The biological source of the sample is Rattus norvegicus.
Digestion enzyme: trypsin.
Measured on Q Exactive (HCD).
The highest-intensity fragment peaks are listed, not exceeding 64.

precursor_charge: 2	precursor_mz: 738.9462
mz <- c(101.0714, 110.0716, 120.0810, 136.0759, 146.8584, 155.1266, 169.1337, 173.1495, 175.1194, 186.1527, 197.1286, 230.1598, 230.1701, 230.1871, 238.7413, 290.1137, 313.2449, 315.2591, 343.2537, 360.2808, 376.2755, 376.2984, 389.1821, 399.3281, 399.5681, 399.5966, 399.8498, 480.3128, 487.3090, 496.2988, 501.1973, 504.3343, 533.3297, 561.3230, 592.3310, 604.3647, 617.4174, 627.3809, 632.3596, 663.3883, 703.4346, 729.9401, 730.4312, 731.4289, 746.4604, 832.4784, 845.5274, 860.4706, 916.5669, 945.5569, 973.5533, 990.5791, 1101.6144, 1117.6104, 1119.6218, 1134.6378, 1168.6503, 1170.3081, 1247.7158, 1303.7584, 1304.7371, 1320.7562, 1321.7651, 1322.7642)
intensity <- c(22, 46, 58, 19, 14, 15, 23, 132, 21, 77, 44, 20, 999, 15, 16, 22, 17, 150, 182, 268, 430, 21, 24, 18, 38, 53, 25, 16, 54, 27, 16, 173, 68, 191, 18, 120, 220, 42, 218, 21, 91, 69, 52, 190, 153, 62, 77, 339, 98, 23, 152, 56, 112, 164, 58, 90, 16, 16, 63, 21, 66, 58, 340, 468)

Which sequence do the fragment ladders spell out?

At charge 2+, a precursor m/z of 738.9462 gives a neutral mass of 1475.878 Da.

y ladder from the C-terminus, baseline water + proton = 19.018:
y1 376.2755: +357.2577 = K(+229.16)
y2 504.3343: +128.0588 = Q
y3 617.4174: +113.0831 = L/I
y4 746.4604: +129.0430 = E
y5 845.5274: +99.0670 = V
y6 916.5669: +71.0395 = A
y 1134.6378: +218.0709 = a gap that could be A + M(+15.99), or M + S
Delta (MH+ - last y): 342.25 = L/I with the terminal +229.16

b series | from N-terminus | start H+ (1.007):
b1 343.2537: +342.2464 = L/I with the terminal +229.16
b 561.3230: +218.0693 = a gap that could be A + M(+15.99), or M + S
b 632.3596: +71.0366 = A
b 731.4289: +99.0693 = V
b 860.4706: +129.0417 = E
b 973.5533: +113.0827 = L/I
b 1101.6144: +128.0611 = Q
From the final b ion to the full peptide (MH+, water subtracted): 357.26 = K(+229.16)

The steps fix (+229.16)-L[218.0693 Da]AVELQK(+229.16), where a mass stands for residues that they leave open. Mass does not tell L from I, so L stands for either.

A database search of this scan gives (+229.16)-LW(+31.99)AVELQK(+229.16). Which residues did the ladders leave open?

218.0693 Da is W(+31.99), whose residues add up to 218.069.
Peptide mass: 1475.875 Da (calculated).

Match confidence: strong
Peak labels:
101.0714: immonium Q
230.1701: whole tag
290.1137: internal W(+31.99)A
315.2591: a1
343.2537: b1
376.2755: y1
389.1821: internal W(+31.99)AV
487.3090: y2-NH3
504.3343: y2
533.3297: a2
561.3230: b2
604.3647: a3
617.4174: y3
632.3596: b3
703.4346: a4
729.9401: precursor-H2O++
730.4312: precursor-NH3++
731.4289: b4
746.4604: y4
832.4784: a5
845.5274: y5
860.4706: b5
916.5669: y6
945.5569: a6
973.5533: b6
1101.6144: b7
1117.6104: y7-NH3
1134.6378: y7